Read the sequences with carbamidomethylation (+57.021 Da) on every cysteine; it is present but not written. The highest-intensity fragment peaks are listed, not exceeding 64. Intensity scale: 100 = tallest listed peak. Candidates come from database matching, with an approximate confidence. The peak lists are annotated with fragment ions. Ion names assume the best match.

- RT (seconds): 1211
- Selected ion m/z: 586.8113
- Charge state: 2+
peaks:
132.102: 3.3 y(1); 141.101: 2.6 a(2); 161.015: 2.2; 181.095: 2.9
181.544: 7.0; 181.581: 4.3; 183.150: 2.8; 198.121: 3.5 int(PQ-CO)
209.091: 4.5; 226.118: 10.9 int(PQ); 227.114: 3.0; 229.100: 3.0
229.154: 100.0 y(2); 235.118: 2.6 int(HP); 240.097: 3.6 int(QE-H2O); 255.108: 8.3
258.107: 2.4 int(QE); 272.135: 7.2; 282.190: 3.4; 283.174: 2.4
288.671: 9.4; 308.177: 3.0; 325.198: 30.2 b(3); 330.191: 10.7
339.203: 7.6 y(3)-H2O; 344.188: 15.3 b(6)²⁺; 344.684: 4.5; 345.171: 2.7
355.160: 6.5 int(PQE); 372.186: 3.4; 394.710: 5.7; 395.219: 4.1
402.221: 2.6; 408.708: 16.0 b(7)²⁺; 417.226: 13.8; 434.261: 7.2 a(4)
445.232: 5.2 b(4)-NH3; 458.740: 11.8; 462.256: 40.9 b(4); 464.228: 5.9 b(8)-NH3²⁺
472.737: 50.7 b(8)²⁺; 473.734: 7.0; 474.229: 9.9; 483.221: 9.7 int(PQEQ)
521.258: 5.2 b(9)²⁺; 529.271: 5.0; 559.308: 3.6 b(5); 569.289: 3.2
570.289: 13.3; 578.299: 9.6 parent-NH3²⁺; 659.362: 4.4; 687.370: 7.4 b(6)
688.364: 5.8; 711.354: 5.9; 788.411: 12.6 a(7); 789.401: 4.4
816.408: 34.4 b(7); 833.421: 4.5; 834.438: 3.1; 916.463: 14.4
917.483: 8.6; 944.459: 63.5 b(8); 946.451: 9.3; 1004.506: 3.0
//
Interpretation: PARHPQEQPL 0.99
Formula: C51H81N17O15
Error: -1.5 ppm
Bonds covered: 7 of 9
Protein match: Proline-rich protein 4 (PRR4, Q16378)
Protein positions: 124-133
Neutral mass: 1171.608 Da
Stretches of unproven order: P1-R3

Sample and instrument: Derived from Homo sapiens. Recorded for this sample: material: tear fluid; extract: endogenous peptides (10 kDa filtrate). The spectra come from peptides that were not subjected to protease digestion. Fragment spectra were generated by HCD and measured on Orbitrap Eclipse.